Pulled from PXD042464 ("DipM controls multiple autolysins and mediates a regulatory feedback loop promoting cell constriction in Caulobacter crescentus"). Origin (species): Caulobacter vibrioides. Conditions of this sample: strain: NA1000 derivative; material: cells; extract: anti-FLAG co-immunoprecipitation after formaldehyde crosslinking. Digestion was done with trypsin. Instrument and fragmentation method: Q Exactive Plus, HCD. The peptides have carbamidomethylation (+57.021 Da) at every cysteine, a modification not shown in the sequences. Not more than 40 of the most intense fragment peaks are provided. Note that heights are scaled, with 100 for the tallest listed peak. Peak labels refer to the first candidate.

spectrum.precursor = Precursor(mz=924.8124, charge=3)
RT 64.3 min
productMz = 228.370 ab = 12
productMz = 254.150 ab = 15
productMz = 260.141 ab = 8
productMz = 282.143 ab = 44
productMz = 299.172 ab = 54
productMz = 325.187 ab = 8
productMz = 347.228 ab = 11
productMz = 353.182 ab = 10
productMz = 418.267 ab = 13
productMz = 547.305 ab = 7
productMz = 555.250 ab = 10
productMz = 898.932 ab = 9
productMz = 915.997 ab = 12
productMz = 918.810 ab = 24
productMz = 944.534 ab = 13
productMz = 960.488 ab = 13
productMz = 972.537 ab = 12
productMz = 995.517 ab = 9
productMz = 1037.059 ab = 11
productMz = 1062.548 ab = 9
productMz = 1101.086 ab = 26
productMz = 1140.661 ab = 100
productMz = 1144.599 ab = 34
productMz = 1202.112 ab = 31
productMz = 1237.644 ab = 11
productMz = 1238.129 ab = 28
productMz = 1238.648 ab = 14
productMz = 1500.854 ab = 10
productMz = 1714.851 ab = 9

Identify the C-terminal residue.
That is lysine (K).

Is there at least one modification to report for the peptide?
None to report.

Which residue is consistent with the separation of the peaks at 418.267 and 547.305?
Between the peaks lies a gap of 129.038, matching glutamate (E), for which the residue mass is 129.043.

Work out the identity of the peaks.
- int PVG, 254.150
- int MK, 260.141
- b3-NH3+, 282.143
- b3+, 299.172
- y3+, 347.228
- b4-NH3+, 353.182
- y4+, 418.267
- y5+, 547.305
- b6-NH3+, 555.250
- y17++, 915.997
- parent-H2O+++, 918.810
- y9+, 944.534
- y18++, 972.537
- y19++, 1037.059
- y21++, 1101.086
- y11+, 1140.661
- y22++, 1144.599
- y23++, 1202.112
- y24++, 1237.644
- y14+, 1500.854

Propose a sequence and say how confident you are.
QGLADSGAELCGLTMKPVGQIVEASLK
Reliability: 99%

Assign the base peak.
The peak at m/z 1140.661 is assigned to y11+, which represents the last 11 residues (PVGQIVEASLK), charge 1+.

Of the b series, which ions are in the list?
b3.

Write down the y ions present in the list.
y3, y4, y5, y9, y11, y14, y17, y18, y19, y21, y22, y23 and y24.

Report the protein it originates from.
Uncharacterized protein (CCNA_01093, A0A0H3C754), residues 38 to 64.